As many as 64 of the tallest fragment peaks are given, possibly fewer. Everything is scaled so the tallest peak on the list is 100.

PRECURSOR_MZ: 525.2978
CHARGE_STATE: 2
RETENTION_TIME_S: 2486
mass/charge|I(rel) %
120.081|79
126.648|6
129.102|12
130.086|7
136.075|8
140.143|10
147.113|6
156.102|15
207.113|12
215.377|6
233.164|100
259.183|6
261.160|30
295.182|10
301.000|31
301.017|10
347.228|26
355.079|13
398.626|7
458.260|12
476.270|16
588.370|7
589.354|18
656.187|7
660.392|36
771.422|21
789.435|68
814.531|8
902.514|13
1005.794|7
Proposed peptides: {"FLEAIEK(lac)K": 0.90}
Modified residues: lactylation on K7
Formula: C49H80N10O15
Theoretical neutral mass: 1048.5805 Da
Matched intensity: 75%
Bonds covered: 7 of 7
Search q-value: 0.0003
Measured neutral mass: 1048.581 Da
Residues whose order the peaks leave open: none
Peak annotations: imm(F) (120.08), y1-H2O (129.10), y1-NH3 (130.09), y1 (147.11), a2 (233.16), b2 (261.16), y4²⁺ (295.18), y2 (347.23), y3-H2O (458.26), y3 (476.27), y4 (589.35), y5 (660.39), y6-H2O (771.42), y6 (789.44), y7 (902.51)

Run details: The sample was taken from Frankliniella sp. BIOUG14947-G11. Sample details: material: whole insect; extract: anti-lactyllysine immunoaffinity enrichment. The peptides result from digestion with trypsin. Fragmentation: HCD; instrument: Q Exactive HF.